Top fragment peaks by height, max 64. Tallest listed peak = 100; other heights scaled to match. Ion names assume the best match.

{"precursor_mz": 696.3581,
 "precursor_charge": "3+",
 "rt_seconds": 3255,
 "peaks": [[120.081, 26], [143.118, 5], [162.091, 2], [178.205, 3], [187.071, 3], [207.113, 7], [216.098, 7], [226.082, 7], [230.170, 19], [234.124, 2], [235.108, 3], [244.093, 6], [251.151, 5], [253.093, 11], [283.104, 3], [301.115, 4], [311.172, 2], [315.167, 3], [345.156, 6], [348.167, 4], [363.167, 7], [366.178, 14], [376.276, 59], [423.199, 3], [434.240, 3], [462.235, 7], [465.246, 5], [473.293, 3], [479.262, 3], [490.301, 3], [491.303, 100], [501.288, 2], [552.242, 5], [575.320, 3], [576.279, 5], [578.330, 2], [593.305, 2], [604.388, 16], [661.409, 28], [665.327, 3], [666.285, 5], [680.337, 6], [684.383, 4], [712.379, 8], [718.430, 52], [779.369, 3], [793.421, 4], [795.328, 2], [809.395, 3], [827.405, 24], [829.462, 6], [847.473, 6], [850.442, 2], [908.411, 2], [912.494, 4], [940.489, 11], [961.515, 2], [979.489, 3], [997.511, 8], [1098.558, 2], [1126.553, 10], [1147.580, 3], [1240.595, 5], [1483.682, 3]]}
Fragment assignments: 376.276 = y1+, 491.303 = y2+, 604.388 = y3+, 661.409 = y4+, 718.430 = y5+, 847.473 = y6+, 961.515 = y7+, 1147.580 = y9+, 235.108 = b2+, 363.167 = b3+, 462.235 = b4+, 575.320 = b5+, 712.379 = b6+, 827.405 = b7+, 940.489 = b8+, 997.511 = b9+, 1126.553 = b10+, 1240.595 = b11+, 1483.682 = b14+, 473.293 = y2-H2O+, 829.462 = y6-H2O+, 345.156 = b3-H2O+, 809.395 = b7-H2O+, 207.113 = a2+, 434.240 = a4+, 684.383 = a6+, 912.494 = a8+, 1098.558 = a10+, 187.071 = GE internal, 216.098 = SQ internal, 226.082 = EN-H2O internal, 244.093 = EN internal, 251.151 = LH internal, 253.093 = HD internal, 283.104 = GEN-H2O internal, 301.115 = GEN internal, 315.167 = SQV internal, 366.178 = LHD internal, 423.199 = HDIG internal, 465.246 = VLHD internal, 479.262 = LHDI internal, 120.081 = imm. F, 230.170 = cleaved tag
What it could be:
#1 FSQVLHDIGENEGGIDK[+229.1629]	99%
PTMs: a TMT 6/10/11-plex tag on K17 | Calculated monoisotopic mass: 2086.0534 Da | Mass error: -0.4 ppm | Intensity explained: 88% | Cleavages seen: 15 of 16 | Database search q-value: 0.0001 | Precursor neutral mass: 2086.052 Da

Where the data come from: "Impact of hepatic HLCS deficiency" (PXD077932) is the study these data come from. This sample is of Mus musculus origin. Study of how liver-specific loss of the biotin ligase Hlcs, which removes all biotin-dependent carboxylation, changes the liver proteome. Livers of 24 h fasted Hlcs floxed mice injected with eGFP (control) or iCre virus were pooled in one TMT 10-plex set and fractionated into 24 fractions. Sample conditions: run type: fraction series; material: liver; genotype: Hlcs floxed; time: 24 h fasted; tmt mix: eGFP-injected control and iCre-injected Hlcs liver knockout; fraction: 19. Protease used: trypsin. Run on Orbitrap Fusion Lumos, fragmented with HCD.